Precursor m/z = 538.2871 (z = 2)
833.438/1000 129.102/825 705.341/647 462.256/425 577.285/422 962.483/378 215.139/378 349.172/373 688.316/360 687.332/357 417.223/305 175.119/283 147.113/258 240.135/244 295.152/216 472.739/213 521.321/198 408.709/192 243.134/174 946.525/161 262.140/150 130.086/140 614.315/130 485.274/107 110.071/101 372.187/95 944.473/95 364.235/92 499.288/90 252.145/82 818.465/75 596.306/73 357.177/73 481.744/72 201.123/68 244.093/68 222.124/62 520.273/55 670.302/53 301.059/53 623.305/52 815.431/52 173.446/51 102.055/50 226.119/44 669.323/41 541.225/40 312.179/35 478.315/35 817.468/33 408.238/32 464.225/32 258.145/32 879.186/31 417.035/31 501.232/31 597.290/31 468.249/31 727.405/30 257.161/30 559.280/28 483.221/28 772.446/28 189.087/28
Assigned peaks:
102.055: immonium E
129.102: y1-H2O
130.086: y1-NH3
147.113: y1
201.123: int IS
215.139: a2
240.135: int EK-H2O
243.134: b2
244.093: int QD
257.161: int KQ
258.145: int EK
262.140: y2
349.172: y3
357.177: int QDI
372.187: int KQD
408.709: y7-NH3++
417.223: y7++
462.256: y4
472.739: y8-H2O++
481.744: y8++
485.274: int KQDI
499.288: b4
501.232: int EKQD
577.285: y5
596.306: b5-H2O
597.290: b5-NH3
614.315: b5
687.332: y6-H2O
688.316: y6-NH3
705.341: y6
727.405: b6
815.431: y7-H2O
833.438: y7
944.473: y8-H2O
962.483: y8
Putative peptide: LEKQDISDK [0.99]
PTMs: none; Elemental formula: C45H78N12O18; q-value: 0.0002; Protein: Calcium-binding protein 39 (CAB39, Q9Y376); Location: 26-34; Species: Homo sapiens; Observed mass: 1074.560 Da; Residues whose order the peaks leave open: none

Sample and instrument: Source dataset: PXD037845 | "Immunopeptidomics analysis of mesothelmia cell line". The biological source of the sample is Homo sapiens. Undigested sample; no protease applied. The instrument used was Orbitrap Fusion.